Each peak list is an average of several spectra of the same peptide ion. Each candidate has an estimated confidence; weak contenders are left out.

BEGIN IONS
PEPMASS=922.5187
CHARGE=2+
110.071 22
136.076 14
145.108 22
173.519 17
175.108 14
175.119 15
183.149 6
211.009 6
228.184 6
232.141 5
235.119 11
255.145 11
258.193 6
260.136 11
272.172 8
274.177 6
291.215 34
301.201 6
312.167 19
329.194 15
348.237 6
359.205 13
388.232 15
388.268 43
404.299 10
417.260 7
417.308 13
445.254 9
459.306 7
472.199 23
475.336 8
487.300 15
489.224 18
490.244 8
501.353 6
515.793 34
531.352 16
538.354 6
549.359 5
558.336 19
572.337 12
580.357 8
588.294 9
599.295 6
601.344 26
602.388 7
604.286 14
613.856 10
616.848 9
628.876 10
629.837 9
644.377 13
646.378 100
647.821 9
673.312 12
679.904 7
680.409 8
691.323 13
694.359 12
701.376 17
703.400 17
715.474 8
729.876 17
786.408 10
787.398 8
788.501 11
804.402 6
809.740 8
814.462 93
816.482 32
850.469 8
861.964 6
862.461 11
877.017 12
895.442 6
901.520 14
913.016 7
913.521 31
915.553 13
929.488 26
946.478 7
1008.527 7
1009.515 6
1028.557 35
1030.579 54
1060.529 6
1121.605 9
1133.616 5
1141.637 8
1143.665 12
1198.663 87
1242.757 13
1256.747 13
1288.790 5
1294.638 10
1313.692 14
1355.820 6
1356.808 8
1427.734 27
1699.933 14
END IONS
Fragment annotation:
| m/z | ion |
|---|---|
| 175.119 | y1 +R |
| 272.172 | y2 +P |
| 329.194 | y3 +G |
| 489.224 | y4 +C[Carbamidomethyl] |
| 588.294 | y5 +V |
| 701.376 | y6 +L |
| 814.462 | y7 +I |
| 929.488 | y8 +D |
| 1028.557 | y9 +V |
| 1141.637 | y10 +I |
| 1198.663 | y11 +G |
| 1313.692 | y12 +D |
| 1427.734 | y13 +N |
| 417.308 | b1 +[iTRAQ4plex]-K[iTRAQ4plex] |
| 531.352 | b2 +N |
| 646.378 | b3 +D |
| 703.400 | b4 +G |
| 816.482 | b5 +I |
| 915.553 | b6 +V |
| 1030.579 | b7 +D |
| 515.793 | b7(2+) |
| 1143.665 | b8 +I |
| 572.337 | b8(2+) |
| 1256.747 | b9 +L |
| 628.876 | b9(2+) |
| 1355.820 | b10 +V |
| 255.145 | y2-17 |
| 312.167 | y3-17 |
| 472.199 | y4-17 |
| 913.521 | precursor-18(2+) |
| 145.108 | intact tag |
| 1356.808 | b10+i |
Match: [iTRAQ4plex]-K[iTRAQ4plex]NDGIVDILVC[Carbamidomethyl]GPR [confident]
Calculated mass: 1843.0229 Da
Share of listed intensity explained: 53%
Bond coverage: 13 of 13

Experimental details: Organism(s): Plasmodium falciparum. Ion dissociation was performed by HCD.